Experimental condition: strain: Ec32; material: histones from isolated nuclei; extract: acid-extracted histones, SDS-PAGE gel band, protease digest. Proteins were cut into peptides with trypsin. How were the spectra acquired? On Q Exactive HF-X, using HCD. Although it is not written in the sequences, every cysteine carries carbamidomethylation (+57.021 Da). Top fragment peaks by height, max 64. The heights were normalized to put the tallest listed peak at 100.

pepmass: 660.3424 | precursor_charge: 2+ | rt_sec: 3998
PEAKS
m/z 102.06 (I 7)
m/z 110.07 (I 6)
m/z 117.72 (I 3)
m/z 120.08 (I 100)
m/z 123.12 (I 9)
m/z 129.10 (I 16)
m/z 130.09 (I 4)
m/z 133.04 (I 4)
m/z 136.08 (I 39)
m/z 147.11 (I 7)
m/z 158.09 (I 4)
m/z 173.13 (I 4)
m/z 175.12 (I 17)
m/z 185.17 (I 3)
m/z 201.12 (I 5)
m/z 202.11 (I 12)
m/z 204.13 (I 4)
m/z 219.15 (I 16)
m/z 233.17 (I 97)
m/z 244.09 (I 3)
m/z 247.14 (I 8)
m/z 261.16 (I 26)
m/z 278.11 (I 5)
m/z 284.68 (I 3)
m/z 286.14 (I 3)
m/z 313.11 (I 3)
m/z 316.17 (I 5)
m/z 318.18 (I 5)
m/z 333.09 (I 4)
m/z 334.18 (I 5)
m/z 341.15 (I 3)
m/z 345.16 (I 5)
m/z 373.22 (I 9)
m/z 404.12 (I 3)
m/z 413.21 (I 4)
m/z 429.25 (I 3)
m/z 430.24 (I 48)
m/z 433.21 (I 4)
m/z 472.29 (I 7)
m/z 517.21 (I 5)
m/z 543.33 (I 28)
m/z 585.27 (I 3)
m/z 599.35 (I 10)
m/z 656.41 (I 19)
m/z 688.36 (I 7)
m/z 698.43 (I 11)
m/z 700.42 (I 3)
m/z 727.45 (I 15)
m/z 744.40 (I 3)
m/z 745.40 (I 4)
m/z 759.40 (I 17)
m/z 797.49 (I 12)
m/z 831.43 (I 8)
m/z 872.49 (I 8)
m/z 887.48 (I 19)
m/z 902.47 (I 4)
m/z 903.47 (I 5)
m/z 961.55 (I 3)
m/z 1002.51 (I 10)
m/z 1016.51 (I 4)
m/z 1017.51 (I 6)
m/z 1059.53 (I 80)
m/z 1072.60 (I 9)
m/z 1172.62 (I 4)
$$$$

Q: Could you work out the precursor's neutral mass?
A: Mass (neutral) 1318.670 Da, computed as (m/z − 1.00728) × 2.

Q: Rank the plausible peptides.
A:
1. FLGDCALLGPTR 0.99

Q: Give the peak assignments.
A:
mz,ion
120.08,F immonium
133.04,C(cam) immonium
158.09,y1-NH3
175.12,y1
233.17,a2
261.16,b2
286.14,internal-LGD
318.18,b3
333.09,internal-GDC
345.16,internal-CAL
373.22,y3
404.12,internal-GDCA
413.21,y4-NH3
430.24,y4
433.21,b4
543.33,y5
656.41,y6
727.45,y7
887.48,y8
1002.51,y9
1059.53,y10
Likely also present: TRILDVVYNASNNELVR [z=3] - b5 599.35, b6 698.43, y6 744.40, b7 797.49, y7 831.43, y8 902.47, y9 1016.51